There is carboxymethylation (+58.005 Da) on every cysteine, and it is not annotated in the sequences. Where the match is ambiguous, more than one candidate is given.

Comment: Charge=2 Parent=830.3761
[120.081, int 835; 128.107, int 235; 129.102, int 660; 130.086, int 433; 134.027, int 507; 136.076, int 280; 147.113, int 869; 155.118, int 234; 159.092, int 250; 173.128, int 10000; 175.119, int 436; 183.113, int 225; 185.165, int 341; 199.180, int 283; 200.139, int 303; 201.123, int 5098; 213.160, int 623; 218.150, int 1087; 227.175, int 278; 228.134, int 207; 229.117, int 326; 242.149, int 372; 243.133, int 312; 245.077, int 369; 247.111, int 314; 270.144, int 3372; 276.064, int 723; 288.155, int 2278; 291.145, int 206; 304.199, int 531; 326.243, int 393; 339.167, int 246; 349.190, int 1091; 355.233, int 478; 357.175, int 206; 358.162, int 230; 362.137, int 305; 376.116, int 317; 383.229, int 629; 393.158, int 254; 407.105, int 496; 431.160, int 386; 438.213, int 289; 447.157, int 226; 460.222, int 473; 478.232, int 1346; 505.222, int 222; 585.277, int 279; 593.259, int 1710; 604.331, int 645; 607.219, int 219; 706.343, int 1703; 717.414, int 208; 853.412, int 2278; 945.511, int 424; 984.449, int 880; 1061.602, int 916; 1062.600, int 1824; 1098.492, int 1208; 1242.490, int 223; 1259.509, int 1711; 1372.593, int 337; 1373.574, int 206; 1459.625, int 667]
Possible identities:
1) SLSLCNMFLDEMAK: almost certain, 99%
Formula: C70H114N16O24S3
Monoisotopic mass: 1658.7354 Da
Share of listed intensity explained: 78%
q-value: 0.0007
Stretches of unproven order: S1-L2
Fragment assignments: imm. F = 120.08 | y1-H2O+ = 129.10 | y1-NH3+ = 130.09 | y1+ = 147.11 | a2+ = 173.13 | b2-H2O+ = 183.11 | y2-H2O+ = 200.14 | b2+ = 201.12 | y2+ = 218.15 | int LD = 229.12 | int DE = 245.08 | b3-H2O+ = 270.14 | int CN = 276.06 | b3+ = 288.16 | y3+ = 349.19 | int LDE = 358.16 | int SLC = 362.14 | int DEM = 376.12 | b4-H2O+ = 383.23 | int NMF = 393.16 | int CNM = 407.11 | int DEMA = 447.16 | y4-H2O+ = 460.22 | y4+ = 478.23 | y5+ = 593.26 | y6+ = 706.34 | y7+ = 853.41 | y8+ = 984.45 | y9+ = 1098.49 | y10-NH3+ = 1242.49 | y10+ = 1259.51 | y11+ = 1372.59 | y12+ = 1459.63

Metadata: Species listed for the study: Callithrix jacchus and Mus musculus. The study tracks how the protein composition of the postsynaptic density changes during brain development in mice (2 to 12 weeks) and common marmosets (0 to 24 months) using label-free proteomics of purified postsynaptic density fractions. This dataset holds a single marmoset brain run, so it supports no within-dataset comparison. Postsynaptic density purified by differential and sucrose gradient centrifugation; reduction, carboxymethylation, desalting, trypsin digestion; nano-LC C18 250 min gradient on Q Exactive HF-X, positive mode, top-10 data-dependent acquisition, label-free quantification. Recorded for this sample: health: normal; time: adult; extract: postsynaptic density fraction. Digested with trypsin. Instrument = Q Exactive HF-X; fragmentation = HCD.